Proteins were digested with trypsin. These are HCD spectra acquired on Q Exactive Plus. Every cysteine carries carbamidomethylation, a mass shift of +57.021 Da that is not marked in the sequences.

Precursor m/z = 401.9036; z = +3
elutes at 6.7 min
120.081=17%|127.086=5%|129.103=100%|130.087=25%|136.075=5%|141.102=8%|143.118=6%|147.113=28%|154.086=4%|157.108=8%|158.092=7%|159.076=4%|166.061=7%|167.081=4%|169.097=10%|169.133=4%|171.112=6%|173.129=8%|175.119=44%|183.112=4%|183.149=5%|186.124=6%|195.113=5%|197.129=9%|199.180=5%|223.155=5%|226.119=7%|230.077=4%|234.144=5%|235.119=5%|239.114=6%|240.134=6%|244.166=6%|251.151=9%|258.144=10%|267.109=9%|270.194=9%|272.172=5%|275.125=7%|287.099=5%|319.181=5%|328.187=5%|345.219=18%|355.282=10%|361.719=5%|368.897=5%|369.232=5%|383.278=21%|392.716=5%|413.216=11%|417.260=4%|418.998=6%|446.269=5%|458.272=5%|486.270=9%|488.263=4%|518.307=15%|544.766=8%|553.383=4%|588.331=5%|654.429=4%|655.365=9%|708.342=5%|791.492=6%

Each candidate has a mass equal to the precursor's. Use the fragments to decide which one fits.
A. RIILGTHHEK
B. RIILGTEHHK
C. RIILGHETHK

Answer: A

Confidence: very strong, 99%
What each peak is: y1 = 147.113, y3 = 413.216, y6 = 708.342, b2 = 270.194, b3 = 383.278, b5 = 553.383, b6 = 654.429, b7 = 791.492, y1-H2O = 129.103, y1-NH3 = 130.087, y2-H2O = 258.144, b2-NH3^2 = 127.086, a3 = 355.282